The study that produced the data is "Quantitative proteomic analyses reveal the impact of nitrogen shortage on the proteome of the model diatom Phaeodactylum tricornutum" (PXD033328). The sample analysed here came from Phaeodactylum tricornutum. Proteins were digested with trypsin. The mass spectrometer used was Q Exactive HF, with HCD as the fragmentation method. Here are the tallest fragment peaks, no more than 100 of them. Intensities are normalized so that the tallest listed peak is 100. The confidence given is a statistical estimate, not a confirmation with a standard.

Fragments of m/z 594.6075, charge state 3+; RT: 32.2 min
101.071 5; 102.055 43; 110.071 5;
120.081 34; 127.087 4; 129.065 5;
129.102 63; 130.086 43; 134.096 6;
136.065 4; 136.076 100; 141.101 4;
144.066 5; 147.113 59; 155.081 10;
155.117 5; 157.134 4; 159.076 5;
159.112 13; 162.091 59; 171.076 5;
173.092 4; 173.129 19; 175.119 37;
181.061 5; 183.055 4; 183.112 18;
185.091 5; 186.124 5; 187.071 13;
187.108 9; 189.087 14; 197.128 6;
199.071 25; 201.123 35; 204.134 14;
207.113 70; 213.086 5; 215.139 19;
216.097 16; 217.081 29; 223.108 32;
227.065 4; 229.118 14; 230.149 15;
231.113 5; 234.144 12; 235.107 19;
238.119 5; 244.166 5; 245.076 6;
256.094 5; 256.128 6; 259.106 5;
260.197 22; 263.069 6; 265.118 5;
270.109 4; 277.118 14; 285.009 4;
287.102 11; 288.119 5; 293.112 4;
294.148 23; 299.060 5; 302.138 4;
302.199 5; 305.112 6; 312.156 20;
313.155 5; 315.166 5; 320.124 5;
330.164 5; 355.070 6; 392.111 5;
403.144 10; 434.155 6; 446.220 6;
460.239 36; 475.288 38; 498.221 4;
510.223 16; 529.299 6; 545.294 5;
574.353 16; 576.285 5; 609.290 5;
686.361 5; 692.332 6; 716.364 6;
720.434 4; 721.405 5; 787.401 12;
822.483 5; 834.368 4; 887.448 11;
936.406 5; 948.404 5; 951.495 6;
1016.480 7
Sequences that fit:
1) ISEADSVEDDM[+15.9949]VSQIK 90%
Modifications: oxidation on M11
Error: -1.7 ppm
Backbone bonds with an ion: 6 of 15
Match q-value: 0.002
Protein match: SAP domain-containing protein (PHATRDRAFT_43037, B7FQE7)
Precursor neutral mass: 1780.801 Da
Peak identities:
101.071 → Q immonium
102.055 → E immonium
129.102 → y1-H2O
130.086 → y1-NH3
147.113 → y1
173.129 → a2
183.112 → b2-H2O
201.123 → b2
260.197 → y2
270.109 → int(SEA-H2O)
288.119 → int(SEA)
312.156 → b3-H2O
315.166 → int(VSQ)
330.164 → b3
403.144 → int(SEAD)
475.288 → y4
498.221 → b5-H2O
574.353 → y5
887.448 → y8-CH4SO